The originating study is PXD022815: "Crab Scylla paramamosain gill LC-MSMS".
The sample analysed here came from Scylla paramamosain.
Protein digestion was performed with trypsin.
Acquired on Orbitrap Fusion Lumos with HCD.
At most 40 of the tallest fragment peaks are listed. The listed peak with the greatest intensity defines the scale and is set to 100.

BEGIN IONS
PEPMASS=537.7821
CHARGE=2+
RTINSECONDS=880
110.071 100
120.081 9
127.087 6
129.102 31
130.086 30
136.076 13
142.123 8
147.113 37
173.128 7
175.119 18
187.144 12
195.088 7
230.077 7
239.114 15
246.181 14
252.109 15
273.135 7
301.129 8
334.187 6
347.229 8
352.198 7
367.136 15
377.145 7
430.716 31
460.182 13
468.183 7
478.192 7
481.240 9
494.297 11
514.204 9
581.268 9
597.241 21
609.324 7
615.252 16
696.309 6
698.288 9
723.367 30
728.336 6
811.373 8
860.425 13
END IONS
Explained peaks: 110.071 H immonium, 120.081 F immonium, 129.102 y1-H2O, 130.086 y1-NH3, 147.113 y1, 187.144 a2, 230.077 int ND, 239.114 int TH, 246.181 y2, 252.109 int HN, 334.187 b3-H2O, 347.229 y3, 352.198 b3, 367.136 int HND, 377.145 int NDF, 430.716 y7^2, 468.183 int THND, 478.192 int NDFT, 481.240 y8^2, 494.297 y4, 514.204 int HNDF, 581.268 b5, 609.324 y5, 723.367 y6, 728.336 b6, 811.373 b7-H2O, 860.425 y7
Best match: LTHNDFTVK
How sure: 0.99
Chemical formula: C48H75N13O15
Calculated monoisotopic mass: 1073.5506 Da
Error: -0.8 ppm
Explained intensity: 77%
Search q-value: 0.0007
Source protein: Tyrosinase copper-binding domain-containing protein (O3P69_015398, A0AAW0T4D3)
Location: 478-486